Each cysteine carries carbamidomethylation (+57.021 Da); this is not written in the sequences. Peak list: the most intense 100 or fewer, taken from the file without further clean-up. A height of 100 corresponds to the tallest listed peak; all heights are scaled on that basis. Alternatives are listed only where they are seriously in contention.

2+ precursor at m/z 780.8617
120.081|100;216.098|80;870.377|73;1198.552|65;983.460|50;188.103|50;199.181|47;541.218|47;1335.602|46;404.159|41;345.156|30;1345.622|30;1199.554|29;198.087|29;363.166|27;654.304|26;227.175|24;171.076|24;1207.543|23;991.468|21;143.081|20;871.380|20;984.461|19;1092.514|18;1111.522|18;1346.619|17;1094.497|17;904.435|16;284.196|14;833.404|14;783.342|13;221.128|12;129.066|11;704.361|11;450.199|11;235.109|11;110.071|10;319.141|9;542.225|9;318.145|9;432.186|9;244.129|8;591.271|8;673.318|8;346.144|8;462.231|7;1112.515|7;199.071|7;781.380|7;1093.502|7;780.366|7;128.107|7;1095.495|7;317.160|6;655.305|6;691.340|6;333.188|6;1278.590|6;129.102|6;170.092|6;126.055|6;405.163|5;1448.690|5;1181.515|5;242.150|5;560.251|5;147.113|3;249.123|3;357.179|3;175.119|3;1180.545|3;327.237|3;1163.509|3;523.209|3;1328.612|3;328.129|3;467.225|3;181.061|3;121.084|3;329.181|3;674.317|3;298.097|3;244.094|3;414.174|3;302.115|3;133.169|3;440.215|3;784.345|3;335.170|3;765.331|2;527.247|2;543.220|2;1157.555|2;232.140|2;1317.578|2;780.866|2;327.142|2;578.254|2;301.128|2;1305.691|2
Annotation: 120.081 = imm F, 216.098 = b2, 870.377 = y7, 1198.552 = y10, 983.460 = y8, 188.103 = a2, 541.218 = y4, 404.159 = y3, 345.156 = b3-H2O, 1345.622 = y11, 1199.554 = y10 isotope, 198.087 = b2-H2O, 363.166 = b3, 654.304 = y5, 871.380 = y7 isotope, 984.461 = y8 isotope, 1111.522 = y9, 1346.619 = y11 isotope, 1094.497 = y9-NH3, 783.342 = y6, 221.128 = internal-TF-CO, 450.199 = b4, 235.109 = internal-FS, 110.071 = imm H, 542.225 = y4 isotope, 432.186 = b4-H2O, 244.129 = y2, 591.271 = y10-NH3++, 673.318 = y11++, 346.144 = b3-NH3, 1112.515 = y9 isotope, 199.071 = b2-NH3, 1093.502 = y9-H2O, 1095.495 = y9-NH3 isotope, 655.305 = y5 isotope, 691.340 = b6, 129.102 = y1-H2O, 405.163 = y3 isotope, 1181.515 = y10-NH3, 242.150 = internal-QL, 560.251 = b5-H2O, 147.113 = y1, 249.123 = internal-TF, 1180.545 = y10-H2O, 523.209 = y4-H2O, 467.225 = internal-SELH, 121.084 = imm F isotope, 329.181 = internal-SQL, 298.097 = internal-HC, 784.345 = y6 isotope, 335.170 = a3, 765.331 = y6-H2O, 1157.555 = b10, 1317.578 = b11, 578.254 = b5
Match: NTFSQLSELHCD(-h2o)K
Estimated probability: 0.90
Modified residues: dehydration on D12 | Formula: C66H101N19O23S | Precursor error: +3.2 ppm | Intensity explained: 70% | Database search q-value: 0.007 | Measured neutral mass: 1559.709 Da

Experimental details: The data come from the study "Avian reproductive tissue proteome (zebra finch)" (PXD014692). Biological source: Taeniopygia guttata. Recorded for this sample: run type: fraction series; extract: RIPA buffer protein extract, SDS-PAGE in-gel tryptic digest. Peptides were generated by digestion with trypsin. MS/MS on Q Exactive, fragmentation by HCD.